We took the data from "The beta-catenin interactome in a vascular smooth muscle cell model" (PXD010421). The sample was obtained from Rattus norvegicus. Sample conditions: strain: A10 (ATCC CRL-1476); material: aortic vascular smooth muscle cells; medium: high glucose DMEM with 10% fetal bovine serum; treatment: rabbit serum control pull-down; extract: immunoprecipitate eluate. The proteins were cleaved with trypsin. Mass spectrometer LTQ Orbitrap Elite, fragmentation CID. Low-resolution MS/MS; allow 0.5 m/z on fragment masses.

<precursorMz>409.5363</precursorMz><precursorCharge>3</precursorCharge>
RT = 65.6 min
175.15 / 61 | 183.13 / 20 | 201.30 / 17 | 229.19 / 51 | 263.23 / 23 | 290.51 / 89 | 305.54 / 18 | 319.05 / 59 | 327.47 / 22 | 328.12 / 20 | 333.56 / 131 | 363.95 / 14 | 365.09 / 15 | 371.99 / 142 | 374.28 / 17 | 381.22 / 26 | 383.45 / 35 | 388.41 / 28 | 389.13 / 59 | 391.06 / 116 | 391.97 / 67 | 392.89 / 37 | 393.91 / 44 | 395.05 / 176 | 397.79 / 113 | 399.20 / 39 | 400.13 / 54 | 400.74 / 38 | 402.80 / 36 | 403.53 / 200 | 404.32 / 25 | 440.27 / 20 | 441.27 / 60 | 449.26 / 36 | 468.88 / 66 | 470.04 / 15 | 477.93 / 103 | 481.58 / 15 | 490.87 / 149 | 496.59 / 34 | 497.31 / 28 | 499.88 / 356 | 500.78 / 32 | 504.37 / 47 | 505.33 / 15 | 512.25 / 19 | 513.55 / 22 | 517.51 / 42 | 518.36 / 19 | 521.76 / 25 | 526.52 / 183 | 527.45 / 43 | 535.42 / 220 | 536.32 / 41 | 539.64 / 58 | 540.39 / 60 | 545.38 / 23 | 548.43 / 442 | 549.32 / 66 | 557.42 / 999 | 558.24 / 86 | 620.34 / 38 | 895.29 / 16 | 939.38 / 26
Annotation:
  175.15 y1
  229.19 b2
  391.06 y3
  403.53 prec-H2O(3+)
  449.26 y7(2+)
  490.87 y8-H2O(2+)
  499.88 y8(2+)
  504.37 y4
  505.33 y4 isotope
  526.52 b9(2+)
  548.43 y9-H2O(2+)
  557.42 y9(2+)
Candidate peptides: {"IDTIEIITDR with a calcium ion in place of two protons (+37.947 Da) (unlocalised)": "fairly confident, 90%"}
Protein match: Heterogeneous nuclear ribonucleoproteins A2/B1 (Hnrnpa2b1, A7VJC2)
Species: Rattus norvegicus
Measured neutral mass: 1225.587 Da